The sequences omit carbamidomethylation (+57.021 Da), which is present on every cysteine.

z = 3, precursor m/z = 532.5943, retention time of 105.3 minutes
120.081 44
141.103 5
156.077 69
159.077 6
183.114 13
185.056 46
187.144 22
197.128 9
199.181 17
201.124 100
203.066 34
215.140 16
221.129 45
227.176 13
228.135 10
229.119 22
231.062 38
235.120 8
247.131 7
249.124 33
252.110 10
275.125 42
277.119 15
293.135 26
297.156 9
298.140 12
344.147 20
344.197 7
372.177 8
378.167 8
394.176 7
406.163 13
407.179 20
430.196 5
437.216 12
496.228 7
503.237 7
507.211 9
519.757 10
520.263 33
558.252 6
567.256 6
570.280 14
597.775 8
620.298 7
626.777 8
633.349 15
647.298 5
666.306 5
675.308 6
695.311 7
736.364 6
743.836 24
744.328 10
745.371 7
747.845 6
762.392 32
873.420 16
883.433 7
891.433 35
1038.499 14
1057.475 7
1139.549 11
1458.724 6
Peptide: DDILTFEEILNHH
Probability: 99%
Also possible: none close
Monoisotopic mass: 1594.7627 Da
Mass error: -1.0 ppm
Share of listed intensity explained: 77%
Backbone bonds with an ion: 11 of 12
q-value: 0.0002
Protein match: Reticulocalbin-3 (LOC113501104, A0A7E5WB83)
Measured neutral mass: 1594.761 Da
Matched peaks:
120.081 44 immonium F
141.103 5 n/a
156.077 69 y(1)+
159.077 6 n/a
183.114 13 n/a
185.056 46 n/a
187.144 22 internal LT-CO
197.128 9 internal LT-H2O
199.181 17 internal IL-CO
201.124 100 internal DI-CO
203.066 34 a(2)+
215.140 16 internal LT
221.129 45 internal TF-CO
227.176 13 internal IL
228.135 10 internal LN
229.119 22 internal DI
231.062 38 b(2)+
235.120 8 n/a
247.131 7 n/a
249.124 33 internal TF
252.110 10 internal NH
275.125 42 y(2)-H2O+
277.119 15 internal FE
293.135 26 y(2)+
297.156 9 n/a
298.140 12 n/a
344.147 20 b(3)+
344.197 7 n/a
372.177 8 internal EEI
378.167 8 internal TFE
394.176 7 n/a
406.163 13 internal FEE
407.179 20 y(3)+
430.196 5 n/a
437.216 12 y(7)-H2O++
496.228 7 n/a
503.237 7 y(4)-NH3+
507.211 9 internal TFEE
519.757 10 y(8)++
520.263 33 y(4)+
558.252 6 n/a
567.256 6 n/a
570.280 14 y(9)++
597.775 8 n/a
620.298 7 n/a
626.777 8 n/a
633.349 15 y(5)+
647.298 5 n/a
666.306 5 n/a
675.308 6 n/a
695.311 7 n/a
736.364 6 n/a
743.836 24 n/a
744.328 10 n/a
745.371 7 y(6)-NH3+
747.845 6 n/a
762.392 32 y(6)+
873.420 16 y(7)-H2O+
883.433 7 n/a
891.433 35 y(7)+
1038.499 14 y(8)+
1057.475 7 n/a
1139.549 11 y(9)+
1458.724 6 n/a

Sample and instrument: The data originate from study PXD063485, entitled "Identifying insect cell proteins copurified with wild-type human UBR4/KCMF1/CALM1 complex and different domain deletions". The sample is from Trichoplusia ni. Recorded for this sample: strain: High Five cells; material: purified recombinant human UBR4/KCMF1/CALM1 complex with copurified insect proteins; extract: HisTrap affinity and size-exclusion purification. Digestion protease: Asp-N. Instrument used: Orbitrap Exploris 480. Fragmentation used: HCD.